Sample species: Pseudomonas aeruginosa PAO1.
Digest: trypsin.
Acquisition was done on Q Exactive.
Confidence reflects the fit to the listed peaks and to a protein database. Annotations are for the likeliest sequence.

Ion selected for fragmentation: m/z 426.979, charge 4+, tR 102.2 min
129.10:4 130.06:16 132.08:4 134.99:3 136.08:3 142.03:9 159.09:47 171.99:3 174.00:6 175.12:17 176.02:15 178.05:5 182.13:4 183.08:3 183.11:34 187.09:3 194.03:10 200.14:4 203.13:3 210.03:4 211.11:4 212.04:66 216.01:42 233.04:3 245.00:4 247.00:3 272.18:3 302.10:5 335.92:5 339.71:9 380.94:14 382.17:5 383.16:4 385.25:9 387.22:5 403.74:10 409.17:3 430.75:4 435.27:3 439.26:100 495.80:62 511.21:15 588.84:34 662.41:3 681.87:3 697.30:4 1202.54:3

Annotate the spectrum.
- 159.09: imm W
- 175.12: y1+
- 200.14: a2+
- 211.11: b2-NH3+
- 302.10: int(DGE)
- 339.71: y5++
- 382.17: b4-H2O+
- 383.16: b4-NH3+
- 385.25: y3+
- 403.74: y6++
- 430.75: y7-NH3++
- 439.26: y7++
- 495.80: y8++
- 511.21: b5-H2O+
- 588.84: y9++
- 681.87: y11++
- 697.30: b6-H2O+

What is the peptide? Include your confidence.
1. QVDGEWLAQHRPLR (0.99)